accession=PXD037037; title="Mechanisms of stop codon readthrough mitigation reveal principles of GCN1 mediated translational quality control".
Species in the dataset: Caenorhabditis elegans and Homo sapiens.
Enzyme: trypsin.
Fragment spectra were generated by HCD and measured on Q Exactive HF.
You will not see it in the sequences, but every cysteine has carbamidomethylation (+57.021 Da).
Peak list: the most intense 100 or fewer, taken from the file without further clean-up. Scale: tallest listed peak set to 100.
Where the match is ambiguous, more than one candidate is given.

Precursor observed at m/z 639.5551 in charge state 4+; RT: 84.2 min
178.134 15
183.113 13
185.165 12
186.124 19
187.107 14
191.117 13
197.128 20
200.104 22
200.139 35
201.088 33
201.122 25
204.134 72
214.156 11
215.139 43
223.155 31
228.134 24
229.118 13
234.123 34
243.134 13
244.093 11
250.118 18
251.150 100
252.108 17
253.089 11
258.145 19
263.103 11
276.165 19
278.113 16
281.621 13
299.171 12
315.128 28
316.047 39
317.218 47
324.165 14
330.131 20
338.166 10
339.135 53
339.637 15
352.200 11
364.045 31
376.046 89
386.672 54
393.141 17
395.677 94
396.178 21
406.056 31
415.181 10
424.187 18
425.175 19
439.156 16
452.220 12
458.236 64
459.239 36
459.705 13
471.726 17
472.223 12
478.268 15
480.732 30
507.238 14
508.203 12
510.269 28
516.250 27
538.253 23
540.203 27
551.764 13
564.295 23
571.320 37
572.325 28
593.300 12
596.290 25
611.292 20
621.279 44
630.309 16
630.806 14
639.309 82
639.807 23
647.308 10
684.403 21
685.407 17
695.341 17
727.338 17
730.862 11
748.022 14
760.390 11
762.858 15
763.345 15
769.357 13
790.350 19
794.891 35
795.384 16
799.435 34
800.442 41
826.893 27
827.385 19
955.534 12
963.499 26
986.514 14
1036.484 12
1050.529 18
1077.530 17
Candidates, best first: {"LHTGEHDLGAAFDGDGDRNM(+15.99)ILGK": "very strong"}
PTMs: oxidation on M20 | Elemental formula: C107H167N33O38S | Monoisotopic mass: 2554.1870 Da | Mass error: +1.7 ppm | Intensity explained: 37% | Bond coverage: 13 of 23 | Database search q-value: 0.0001 | From protein: phosphoglucomutase (alpha-D-glucose-1,6-bisphosphate-dependent) (pgm-1, Q21742) | Protein's organism: Caenorhabditis elegans | Observed mass: 2554.191 Da
Annotation: 186.124 = y2-H2O; 187.107 = y2-NH3; 200.104 = internal GAA; 204.134 = y2; 223.155 = a2; 251.150 = b2; 317.218 = y3; 338.166 = b6^2; 352.200 = b3; 386.672 = b7-H2O^2; 395.677 = b7^2; 396.178 = b7^2 M+1; 425.175 = internal HTGE; 439.156 = internal GEHD; 452.220 = b8^2; 471.726 = b9-H2O^2; 472.223 = b9-H2O^2 M+1; 478.268 = y9-CH4SO^2; 480.732 = b9^2; 507.238 = b10-H2O^2; 510.269 = y9^2; 516.250 = b10^2; 538.253 = b5; 551.764 = b11^2; 564.295 = y11-CH4SO^2; 596.290 = y11^2; 695.341 = y13-CH4SO^2; 727.338 = y13^2; 730.862 = y14-CH4SO^2; 762.858 = y14^2; 790.350 = b7; 794.891 = y16-CH4SO^2; 826.893 = y16^2; 955.534 = y9-CH4SO
Looks chimeric with: AENYDILPADR, charge 2, m/z 638.81; its peaks: 201.088 = b2; 315.128 = b3; 458.236 = y4; 571.320 = y5; 684.403 = y6; 799.435 = y7